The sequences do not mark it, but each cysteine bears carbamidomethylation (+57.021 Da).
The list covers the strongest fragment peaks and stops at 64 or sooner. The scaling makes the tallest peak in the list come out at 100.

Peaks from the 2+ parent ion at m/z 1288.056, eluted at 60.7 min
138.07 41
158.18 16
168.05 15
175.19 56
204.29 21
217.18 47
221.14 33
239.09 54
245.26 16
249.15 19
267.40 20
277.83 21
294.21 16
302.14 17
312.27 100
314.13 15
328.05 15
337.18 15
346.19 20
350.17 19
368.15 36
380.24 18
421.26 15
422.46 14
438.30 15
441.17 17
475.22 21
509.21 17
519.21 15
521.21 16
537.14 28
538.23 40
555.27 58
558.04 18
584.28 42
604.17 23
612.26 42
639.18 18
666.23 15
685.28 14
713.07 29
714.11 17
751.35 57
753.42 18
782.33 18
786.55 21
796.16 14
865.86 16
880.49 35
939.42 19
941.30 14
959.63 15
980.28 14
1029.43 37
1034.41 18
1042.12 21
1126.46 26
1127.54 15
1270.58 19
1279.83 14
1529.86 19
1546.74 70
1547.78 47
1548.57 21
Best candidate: MITEHTSNDPYCFVEFYEHR
Chance of being right: 99%
Chemical formula: C114H159N29O36S2 | Calculated monoisotopic mass: 2574.0944 Da | Matched intensity: 46% | Stretches of unproven order: M1-I2, T6-D9, P10-V14
Ions assigned:
138.07 41 ?
158.18 16 y1-17
168.05 15 ?
175.19 56 y1
204.29 21 ?
217.18 47 a2
221.14 33 ?
239.09 54 ?
245.26 16 b2
249.15 19 ?
267.40 20 ?
277.83 21 ?
294.21 16 y2-18
302.14 17 ?
312.27 100 y2
314.13 15 ?
328.05 15 b3-18
337.18 15 ?
346.19 20 b3
350.17 19 ?
368.15 36 ?
380.24 18 ?
421.26 15 ?
422.46 14 ?
438.30 15 ?
441.17 17 y3
475.22 21 b4
509.21 17 ?
519.21 15 ?
521.21 16 ?
537.14 28 ?
538.23 40 ?
555.27 58 ?
558.04 18 ?
584.28 42 a5
604.17 23 y4
612.26 42 b5
639.18 18 ?
666.23 15 ?
685.28 14 a6
713.07 29 ?
714.11 17 ?
751.35 57 y5
753.42 18 ?
782.33 18 b7-18
786.55 21 ?
796.16 14 ?
865.86 16 ?
880.49 35 y6
939.42 19 ?
941.30 14 ?
959.63 15 ?
980.28 14 ?
1029.43 37 b9
1034.41 18 ?
1042.12 21 y16-18(2+)
1126.46 26 y8 or b10
1127.54 15 ?
1270.58 19 ?
1279.83 14 ?
1529.86 19 ?
1546.74 70 y11
1547.78 47 y11 M+1
1548.57 21 ?

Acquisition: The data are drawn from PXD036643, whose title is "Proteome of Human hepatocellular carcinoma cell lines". The sample was sourced from Homo sapiens. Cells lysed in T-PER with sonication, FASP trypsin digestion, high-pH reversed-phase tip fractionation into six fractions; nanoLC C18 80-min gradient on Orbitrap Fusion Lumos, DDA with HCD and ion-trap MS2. Protein digestion was performed with trypsin. These are HCD spectra. MS2 resolution: low (0.5 m/z tolerance).